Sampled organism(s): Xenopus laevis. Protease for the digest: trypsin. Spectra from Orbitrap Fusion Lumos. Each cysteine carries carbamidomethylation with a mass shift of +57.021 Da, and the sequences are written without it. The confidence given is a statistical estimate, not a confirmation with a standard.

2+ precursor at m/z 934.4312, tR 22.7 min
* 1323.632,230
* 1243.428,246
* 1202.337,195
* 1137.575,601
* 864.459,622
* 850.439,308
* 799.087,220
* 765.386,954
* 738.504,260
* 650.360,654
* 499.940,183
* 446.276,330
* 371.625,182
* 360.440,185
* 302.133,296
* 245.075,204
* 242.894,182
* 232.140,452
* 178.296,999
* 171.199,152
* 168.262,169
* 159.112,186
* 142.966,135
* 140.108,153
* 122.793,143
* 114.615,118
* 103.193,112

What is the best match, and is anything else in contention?
SVDENGECIVDGFTIGR
Certainty: 0.99
Runners-up: none

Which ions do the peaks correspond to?
y7 at 765.386 | y6 at 650.360 | y8 at 864.459 | y10 at 1137.575 | y2 at 232.140 | y4 at 446.276 | b3 at 302.133 | y12 at 1323.632 | internal-DE at 245.075 | a2 at 159.112